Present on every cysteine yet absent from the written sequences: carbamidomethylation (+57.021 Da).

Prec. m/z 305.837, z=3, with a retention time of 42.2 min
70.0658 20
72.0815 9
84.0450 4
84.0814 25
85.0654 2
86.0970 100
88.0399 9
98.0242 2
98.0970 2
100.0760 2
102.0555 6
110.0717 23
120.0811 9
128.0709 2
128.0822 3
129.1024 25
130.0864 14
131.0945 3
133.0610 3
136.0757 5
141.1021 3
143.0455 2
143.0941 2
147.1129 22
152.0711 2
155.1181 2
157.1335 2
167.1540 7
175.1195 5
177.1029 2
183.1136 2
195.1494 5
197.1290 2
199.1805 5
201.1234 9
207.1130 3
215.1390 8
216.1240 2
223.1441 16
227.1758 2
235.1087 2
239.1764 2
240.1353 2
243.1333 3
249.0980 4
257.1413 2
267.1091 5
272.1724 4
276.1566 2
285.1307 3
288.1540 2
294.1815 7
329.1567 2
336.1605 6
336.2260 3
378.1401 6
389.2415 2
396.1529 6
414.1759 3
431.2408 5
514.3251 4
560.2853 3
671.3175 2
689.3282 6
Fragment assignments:
imm E-H2O: 84.0450
imm K-NH3: 84.0814
imm L/I: 86.0970
imm E: 102.0555
imm H: 110.0717
imm F: 120.0811
y1-H2O: 129.1024
y1-NH3: 130.0864
y1: 147.1129
a2: 199.1805
internal LE-CO: 215.1390
y3 2+: 216.1240
b2: 227.1758
internal LE: 243.1333
internal EH-H2O: 249.0980
internal EH: 267.1091
y2: 294.1815
y5-H2O 2+: 336.1605
internal EEH-H2O: 378.1401
internal EEH: 396.1529
internal EHF: 414.1759
y3: 431.2408
y4: 560.2853
y5-H2O: 671.3175
y5: 689.3282
Best candidate: LLEEHFK (near certain)
Modified residues: none; Chemical formula: C43H66N10O12; Calculated monoisotopic mass: 914.4862 Da; Source protein: Armadillo-type protein (CELE_Y38E10A.22, H2KMK6); Organism: Caenorhabditis elegans; Measured neutral mass: 914.489 Da

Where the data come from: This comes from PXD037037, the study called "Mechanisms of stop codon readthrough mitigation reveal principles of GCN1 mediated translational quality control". The study's record names Caenorhabditis elegans and Homo sapiens. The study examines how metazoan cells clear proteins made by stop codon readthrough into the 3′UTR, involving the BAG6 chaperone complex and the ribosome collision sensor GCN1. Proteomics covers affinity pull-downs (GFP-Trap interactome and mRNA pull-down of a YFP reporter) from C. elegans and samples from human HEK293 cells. The protease here was trypsin. The fragmentation method was HCD, and the measurements were made on Q Exactive HF.